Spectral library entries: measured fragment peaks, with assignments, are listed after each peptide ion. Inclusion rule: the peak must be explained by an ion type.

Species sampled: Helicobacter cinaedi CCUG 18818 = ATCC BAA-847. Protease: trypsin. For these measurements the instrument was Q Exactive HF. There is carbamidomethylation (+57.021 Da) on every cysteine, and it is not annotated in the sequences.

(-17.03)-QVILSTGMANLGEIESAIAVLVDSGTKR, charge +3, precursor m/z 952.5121
mass=175.119 | intensity=157 | id=y1
mass=200.139 | intensity=98 | id=int NL-CO
mass=201.123 | intensity=139 | id=int LS
mass=228.134 | intensity=115 | id=int NL
mass=296.197 | intensity=323 | id=a3
mass=300.155 | intensity=98 | id=int LGE
mass=324.192 | intensity=999 | id=b3
mass=409.279 | intensity=273 | id=a4
mass=437.276 | intensity=532 | id=b4
mass=524.307 | intensity=276 | id=b5
mass=548.314 | intensity=620 | id=y5
mass=663.341 | intensity=504 | id=y6
mass=664.362 | intensity=467 | id=b7-H2O
mass=762.413 | intensity=493 | id=y7
mass=872.978 | intensity=354 | id=y17++
mass=875.494 | intensity=899 | id=y8
mass=974.566 | intensity=546 | id=y9
mass=986.543 | intensity=206 | id=y19++
mass=1022.061 | intensity=241 | id=y20++
mass=1045.601 | intensity=984 | id=y10
mass=1116.090 | intensity=268 | id=y22++
mass=1158.682 | intensity=517 | id=y11
mass=1210.127 | intensity=165 | id=y24++
mass=1229.716 | intensity=267 | id=y12
mass=1316.753 | intensity=523 | id=y13
mass=1445.793 | intensity=589 | id=y14
mass=1558.889 | intensity=291 | id=y15
mass=1744.924 | intensity=293 | id=y17
Estimated probability: 99%

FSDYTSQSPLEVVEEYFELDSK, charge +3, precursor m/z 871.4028
mass=102.055 | intensity=185 | id=Imm-E
mass=120.081 | intensity=971 | id=Imm-F
mass=129.102 | intensity=258 | id=y1-H2O
mass=136.076 | intensity=660 | id=Imm-Y
mass=147.113 | intensity=222 | id=y1
mass=183.149 | intensity=343 | id=int PL-CO
mass=201.124 | intensity=330 | id=int EV-CO
mass=211.144 | intensity=325 | id=int PL
mass=216.098 | intensity=167 | id=int SQ
mass=229.118 | intensity=471 | id=int EV
mass=234.145 | intensity=965 | id=y2
mass=259.092 | intensity=199 | id=int EE
mass=277.118 | intensity=353 | id=int FE
mass=340.187 | intensity=577 | id=int PLE
mass=349.171 | intensity=618 | id=y3
mass=350.133 | intensity=334 | id=b3
mass=358.160 | intensity=244 | id=int VEE
mass=422.156 | intensity=234 | id=int EEY
mass=427.219 | intensity=310 | id=int SPLE
mass=439.255 | intensity=198 | id=int PLEV
mass=462.255 | intensity=697 | id=y4
mass=591.300 | intensity=629 | id=y5
mass=614.245 | intensity=190 | id=b5
mass=738.368 | intensity=841 | id=y6
mass=829.332 | intensity=203 | id=b7
mass=898.345 | intensity=280 | id=b8-H2O
mass=901.430 | intensity=873 | id=y7
mass=916.362 | intensity=304 | id=b8
mass=1030.481 | intensity=568 | id=y8
mass=1141.507 | intensity=283 | id=y9-H2O
mass=1159.514 | intensity=999 | id=y9
mass=1255.546 | intensity=352 | id=b11
mass=1258.587 | intensity=517 | id=y10
mass=1357.645 | intensity=187 | id=y11
Estimated probability: 99%